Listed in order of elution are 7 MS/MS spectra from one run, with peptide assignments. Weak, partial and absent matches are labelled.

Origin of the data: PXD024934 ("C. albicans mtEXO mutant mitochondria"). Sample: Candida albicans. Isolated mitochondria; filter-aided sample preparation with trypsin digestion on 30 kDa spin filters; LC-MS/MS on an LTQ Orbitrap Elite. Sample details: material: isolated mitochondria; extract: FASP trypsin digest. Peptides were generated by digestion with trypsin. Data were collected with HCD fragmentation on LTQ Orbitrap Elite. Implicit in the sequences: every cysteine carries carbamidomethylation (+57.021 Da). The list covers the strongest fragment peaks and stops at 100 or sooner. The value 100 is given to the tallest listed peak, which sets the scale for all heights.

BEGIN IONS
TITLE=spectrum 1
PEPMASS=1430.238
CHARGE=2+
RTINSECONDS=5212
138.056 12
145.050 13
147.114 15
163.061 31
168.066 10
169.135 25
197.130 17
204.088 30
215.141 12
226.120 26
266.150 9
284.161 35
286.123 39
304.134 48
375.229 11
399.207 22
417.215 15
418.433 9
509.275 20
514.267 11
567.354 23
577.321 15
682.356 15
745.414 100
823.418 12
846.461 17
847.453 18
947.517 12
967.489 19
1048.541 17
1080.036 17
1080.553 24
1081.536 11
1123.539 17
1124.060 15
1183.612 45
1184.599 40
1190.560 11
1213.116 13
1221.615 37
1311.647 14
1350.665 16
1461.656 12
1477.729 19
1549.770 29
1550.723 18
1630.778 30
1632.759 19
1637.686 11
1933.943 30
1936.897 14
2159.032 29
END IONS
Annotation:
147.11 y1
375.23 y3
577.32 y5
745.41 y7
846.46 y8
947.52 y9
1048.54 y10
1350.67 y13
1549.77 y15
1933.94 y19
967.49 y19 2+
1080.04 y21 2+
1123.54 y22 2+
1221.62 y24 2+
304.13 b3
417.22 b4
514.27 b5
823.42 y16-NH3 2+
1213.12 y24-NH3 2+
286.12 b3-H2O
399.21 b4-H2O
682.36 b7-H2O
169.14 internal PV-CO
197.13 internal PV
215.14 internal TL
226.12 internal PQ
266.15 internal PVS-H2O
284.16 internal PVS
509.28 internal PVSPQ
Candidate: MATLPVSPQPSSLAQNSTTTTPATTVEK picked at isotope +1
Confidence: 99%
Could also be: none close
Backbone bonds with an ion: 15 of 27
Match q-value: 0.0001
Residues whose order the peaks leave open: M1-T3, P8-Q9, P10-L13, A14-Q15, N16-T18, P22-A23, V26-E27

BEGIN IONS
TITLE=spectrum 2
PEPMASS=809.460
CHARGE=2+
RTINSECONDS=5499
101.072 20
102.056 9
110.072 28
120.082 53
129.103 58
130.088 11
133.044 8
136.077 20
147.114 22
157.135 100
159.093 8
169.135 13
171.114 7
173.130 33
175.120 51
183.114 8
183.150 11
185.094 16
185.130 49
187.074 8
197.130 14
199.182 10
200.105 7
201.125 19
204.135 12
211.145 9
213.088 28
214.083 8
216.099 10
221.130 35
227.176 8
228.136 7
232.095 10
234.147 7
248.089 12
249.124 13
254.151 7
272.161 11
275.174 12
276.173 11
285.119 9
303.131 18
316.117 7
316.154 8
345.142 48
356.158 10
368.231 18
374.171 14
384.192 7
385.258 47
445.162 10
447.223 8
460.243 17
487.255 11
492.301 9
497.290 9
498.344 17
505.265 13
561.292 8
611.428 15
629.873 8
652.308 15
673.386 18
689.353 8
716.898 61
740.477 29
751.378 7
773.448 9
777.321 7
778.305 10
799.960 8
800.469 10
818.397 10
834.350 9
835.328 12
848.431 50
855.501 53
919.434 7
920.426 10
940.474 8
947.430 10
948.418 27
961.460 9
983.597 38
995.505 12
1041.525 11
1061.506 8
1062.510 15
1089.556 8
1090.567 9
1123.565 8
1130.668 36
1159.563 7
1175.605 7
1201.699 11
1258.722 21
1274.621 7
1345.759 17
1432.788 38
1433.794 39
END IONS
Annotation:
175.12 y1
385.26 y3
498.34 y4
611.43 y5
740.48 y6
855.50 y7
983.60 y8
492.30 y8 2+
1130.67 y9
1201.70 y10
1258.72 y11
629.87 y11 2+
1345.76 y12
673.39 y12 2+
1432.79 y13
716.90 y13 2+
773.45 y14 2+
185.13 b2
272.16 b3
487.26 b6
368.23 y3-NH3
254.15 b3-H2O
157.14 a2
799.96 precursor-H2O 2+
173.13 internal IS-CO
183.11 internal IS-H2O
183.15 internal LP-CO
199.18 internal IL-CO
201.13 internal IS
211.15 internal LP
214.08 internal SSG-H2O
216.10 internal SGA
227.18 internal IL
232.10 internal SSG
276.17 internal FK
303.13 internal SSGA
102.06 imm(E)
120.08 imm(F)
1433.79 y13 isotope
Candidate: AISSGAFKDEILPIR picked at isotope +1
Confidence: 99%
Could also be: none close
Backbone bonds with an ion: 13 of 14
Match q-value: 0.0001
Residues whose order the peaks leave open: P13-I14

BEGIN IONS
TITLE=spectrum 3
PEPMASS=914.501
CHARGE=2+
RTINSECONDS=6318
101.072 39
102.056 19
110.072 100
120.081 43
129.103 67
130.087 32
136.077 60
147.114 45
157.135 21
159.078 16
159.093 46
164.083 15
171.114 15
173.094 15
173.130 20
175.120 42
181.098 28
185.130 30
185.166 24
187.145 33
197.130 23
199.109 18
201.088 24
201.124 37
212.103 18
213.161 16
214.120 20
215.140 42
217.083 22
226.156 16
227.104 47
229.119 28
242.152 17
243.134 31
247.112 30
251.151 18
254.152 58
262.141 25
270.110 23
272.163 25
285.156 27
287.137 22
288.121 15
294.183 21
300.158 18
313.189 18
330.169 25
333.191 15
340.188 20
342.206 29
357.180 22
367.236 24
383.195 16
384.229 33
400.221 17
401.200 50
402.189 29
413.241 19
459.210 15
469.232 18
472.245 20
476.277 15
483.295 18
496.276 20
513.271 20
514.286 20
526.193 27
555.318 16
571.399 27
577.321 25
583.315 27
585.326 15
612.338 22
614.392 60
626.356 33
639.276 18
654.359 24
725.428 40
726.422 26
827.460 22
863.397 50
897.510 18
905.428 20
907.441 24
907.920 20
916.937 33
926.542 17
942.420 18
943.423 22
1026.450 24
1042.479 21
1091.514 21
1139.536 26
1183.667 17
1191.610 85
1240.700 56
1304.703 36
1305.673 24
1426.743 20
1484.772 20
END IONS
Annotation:
147.11 y1
262.14 y2
476.28 y4
577.32 y5
827.46 y7
926.54 y8
1183.67 y11
1240.70 y12
215.14 b2
272.16 b3
400.22 b5
129.10 y1-H2O
130.09 y1-NH3
555.32 y10-NH3 2+
612.34 y12-NH3 2+
197.13 b2-H2O
254.15 b3-H2O
187.15 a2
287.14 internal TGAG
330.17 internal TLD
110.07 imm(H)
159.09 imm(W)
Candidate: ITGAGWGGSIVHLTTLDK picked at isotope +2
Confidence: 99%
Could also be: none close
Backbone bonds with an ion: 11 of 17
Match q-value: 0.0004
Residues whose order the peaks leave open: I1-T2, A4-G5, G8-I10, H12-L13, T15-L16

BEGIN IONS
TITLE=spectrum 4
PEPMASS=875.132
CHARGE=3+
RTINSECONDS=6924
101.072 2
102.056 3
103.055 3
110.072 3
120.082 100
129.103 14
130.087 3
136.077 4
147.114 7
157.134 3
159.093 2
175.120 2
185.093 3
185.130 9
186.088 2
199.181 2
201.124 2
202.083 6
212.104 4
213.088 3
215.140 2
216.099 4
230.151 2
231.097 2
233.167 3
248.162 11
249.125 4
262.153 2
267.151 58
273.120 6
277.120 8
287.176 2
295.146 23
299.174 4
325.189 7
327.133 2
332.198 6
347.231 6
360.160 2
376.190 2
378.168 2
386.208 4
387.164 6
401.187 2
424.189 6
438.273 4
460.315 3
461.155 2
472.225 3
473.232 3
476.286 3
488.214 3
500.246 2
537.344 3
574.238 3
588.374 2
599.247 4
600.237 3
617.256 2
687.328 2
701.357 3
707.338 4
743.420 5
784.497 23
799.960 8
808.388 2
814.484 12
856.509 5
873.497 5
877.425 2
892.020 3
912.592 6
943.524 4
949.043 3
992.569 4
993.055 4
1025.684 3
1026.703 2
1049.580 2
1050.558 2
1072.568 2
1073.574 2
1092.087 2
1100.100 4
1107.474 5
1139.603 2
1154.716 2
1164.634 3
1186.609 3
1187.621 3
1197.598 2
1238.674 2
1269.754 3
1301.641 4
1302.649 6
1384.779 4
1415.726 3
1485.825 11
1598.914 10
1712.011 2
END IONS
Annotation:
147.11 y1
248.16 y2
347.23 y3
460.32 y4
588.37 y5
784.50 y7
912.59 y8
1025.68 y9
1154.72 y10
1269.75 y11
1384.78 y12
1485.83 y13
743.42 y13 2+
1598.91 y14
799.96 y14 2+
1712.01 y15
856.51 y15 2+
892.02 y16 2+
949.04 y17 2+
992.57 y18 2+
1049.58 y19 2+
1100.10 y20 2+
1164.63 y21 2+
295.15 b2
424.19 b3
129.10 y1-H2O
130.09 y1-NH3
230.15 y2-H2O
267.15 a2
157.13 internal AI-CO
185.13 internal AI
186.09 internal NA
201.12 internal VT
202.08 internal NS
213.09 internal ET-H2O
215.14 internal IT
216.10 internal TN
231.10 internal ET
249.13 internal FE-CO
273.12 internal SNA
277.12 internal FE
299.17 internal NAI
325.19 internal PVQ
360.16 internal FET-H2O
378.17 internal FET
386.21 internal SNAI
387.16 internal NSNA
438.27 internal PVQI
461.16 internal TDDE
537.34 internal PVQIV
101.07 imm(Q)
102.06 imm(E)
120.08 imm(F)
Candidate: FFETNSNAIITDDELKPVQIVTK picked at isotope +1
Confidence: 99%
Could also be: none close
Backbone bonds with an ion: 20 of 22
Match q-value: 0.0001
Residues whose order the peaks leave open: P17-V18

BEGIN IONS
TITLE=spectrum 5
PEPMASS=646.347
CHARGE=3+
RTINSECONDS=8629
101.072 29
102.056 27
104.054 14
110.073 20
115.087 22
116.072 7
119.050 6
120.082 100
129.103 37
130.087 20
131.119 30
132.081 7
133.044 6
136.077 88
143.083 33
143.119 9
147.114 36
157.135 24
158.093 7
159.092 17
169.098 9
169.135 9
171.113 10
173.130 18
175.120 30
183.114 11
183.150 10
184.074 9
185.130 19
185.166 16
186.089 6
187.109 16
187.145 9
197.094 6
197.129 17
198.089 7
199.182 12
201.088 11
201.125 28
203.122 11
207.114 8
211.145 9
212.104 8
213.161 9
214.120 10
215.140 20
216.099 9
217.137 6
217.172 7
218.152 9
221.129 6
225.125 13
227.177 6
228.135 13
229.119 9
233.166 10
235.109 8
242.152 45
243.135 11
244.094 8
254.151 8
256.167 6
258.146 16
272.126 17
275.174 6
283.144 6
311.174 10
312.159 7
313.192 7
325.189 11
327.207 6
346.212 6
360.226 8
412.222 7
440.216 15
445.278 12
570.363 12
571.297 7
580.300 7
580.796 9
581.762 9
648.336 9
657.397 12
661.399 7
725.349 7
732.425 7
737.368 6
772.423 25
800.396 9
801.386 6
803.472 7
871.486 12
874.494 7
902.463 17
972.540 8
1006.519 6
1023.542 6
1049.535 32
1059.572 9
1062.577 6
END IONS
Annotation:
147.11 y1
275.17 y2
661.40 y6
732.43 y7
803.47 y8
874.49 y9
214.12 b2
311.17 b3
800.40 b7
129.10 y1-H2O
130.09 y1-NH3
258.15 y2-NH3
197.09 b2-NH3
242.15 internal VAA
313.19 internal VAAA
440.22 internal PNVE
101.07 imm(Q)
102.06 imm(E)
120.08 imm(F)
136.08 imm(Y)
Candidate: VNPNVEFYVAAASSLVQK picked at isotope +1
Confidence: 90%
Could also be: none close
Backbone bonds with an ion: 9 of 17
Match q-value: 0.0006
Residues whose order the peaks leave open: V1-N2, N4-F7, Y8-V9, S13-V16

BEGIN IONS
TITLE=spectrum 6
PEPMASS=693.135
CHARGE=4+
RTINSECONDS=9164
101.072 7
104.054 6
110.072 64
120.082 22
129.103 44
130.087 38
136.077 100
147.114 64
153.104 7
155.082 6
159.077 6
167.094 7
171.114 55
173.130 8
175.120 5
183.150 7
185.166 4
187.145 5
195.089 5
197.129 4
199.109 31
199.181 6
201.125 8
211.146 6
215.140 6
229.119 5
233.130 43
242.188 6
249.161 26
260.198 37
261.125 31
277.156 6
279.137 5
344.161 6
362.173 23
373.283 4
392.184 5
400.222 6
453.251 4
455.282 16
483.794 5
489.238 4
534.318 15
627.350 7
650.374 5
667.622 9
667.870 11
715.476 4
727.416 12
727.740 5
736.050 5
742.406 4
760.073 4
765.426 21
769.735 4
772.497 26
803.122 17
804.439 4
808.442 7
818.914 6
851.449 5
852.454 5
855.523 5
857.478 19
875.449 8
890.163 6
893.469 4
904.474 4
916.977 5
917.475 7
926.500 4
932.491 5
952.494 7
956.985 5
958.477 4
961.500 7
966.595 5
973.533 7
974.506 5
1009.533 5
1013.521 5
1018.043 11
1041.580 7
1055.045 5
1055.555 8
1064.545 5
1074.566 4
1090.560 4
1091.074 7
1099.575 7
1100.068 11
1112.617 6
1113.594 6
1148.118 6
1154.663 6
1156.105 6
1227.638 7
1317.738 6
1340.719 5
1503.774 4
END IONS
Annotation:
147.11 y1
260.20 y2
373.28 y3
187.15 y3 2+
715.48 y7
772.50 y8
455.28 y9 2+
483.79 y10 2+
534.32 y11 2+
627.35 y13 2+
765.43 y22 3+
803.12 y23 3+
857.48 y24 3+
667.62 y25 4+
199.11 b2
362.17 b3
851.45 b15 2+
129.10 y1-H2O
130.09 y1-NH3
242.19 y2-H2O
344.16 b3-H2O
893.47 b16-NH3 2+
171.11 a2
159.08 internal TG
167.09 internal GH-CO
183.15 internal PI-CO
195.09 internal GH
197.13 internal IT-H2O
201.13 internal ID-CO
211.15 internal PI
215.14 internal IT
229.12 internal ID
233.13 internal PY-CO
249.16 internal YI-CO
261.13 internal PY
277.16 internal YI
392.18 internal YID
489.24 internal PYID
110.07 imm(H)
120.08 imm(F)
136.08 imm(Y)
667.87 y25 4+ isotope
Candidate: TPYIDFLRPIIADADTGHGGITAIIK picked at isotope +1
Confidence: 90%
Could also be: none close
Backbone bonds with an ion: 13 of 25
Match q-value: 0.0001
Residues whose order the peaks leave open: D5-D13, A14-D15, G20-A23

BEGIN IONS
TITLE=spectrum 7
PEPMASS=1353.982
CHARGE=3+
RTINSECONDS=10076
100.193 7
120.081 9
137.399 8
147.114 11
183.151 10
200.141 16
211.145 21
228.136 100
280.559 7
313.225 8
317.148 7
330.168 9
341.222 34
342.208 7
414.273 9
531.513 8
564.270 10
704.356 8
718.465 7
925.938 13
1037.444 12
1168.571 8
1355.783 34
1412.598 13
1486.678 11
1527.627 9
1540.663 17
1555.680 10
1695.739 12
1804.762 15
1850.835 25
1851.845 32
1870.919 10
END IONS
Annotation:
147.11 y1
1037.44 y8
1412.60 y11
1527.63 y12
1850.84 y15
925.94 y15 2+
228.14 b2
341.22 b3
200.14 a2
313.23 a3
183.15 internal PI-CO
211.15 internal PI
330.17 internal IDT
120.08 imm(F)
1851.85 y15 isotope
Candidate: LNIIDTPGFGNNVDNHDSWVPIIDFIDDQHESYMK picked at isotope +1
Confidence: 35%
Could also be: LNIIDTPGFGNNVDN[Deamidated]HDSWVPIIDFIDDQHESYMK - 10%; LNIIDTPGFGN[Deamidated]NVDNHDSWVPIIDFIDDQHESYMK - 10%; LNIIDTPGFGNN[Deamidated]VDNHDSWVPIIDFIDDQHESYMK - 10%
A deamidated peptide is hard to tell from a heavier isotope of the unmodified one.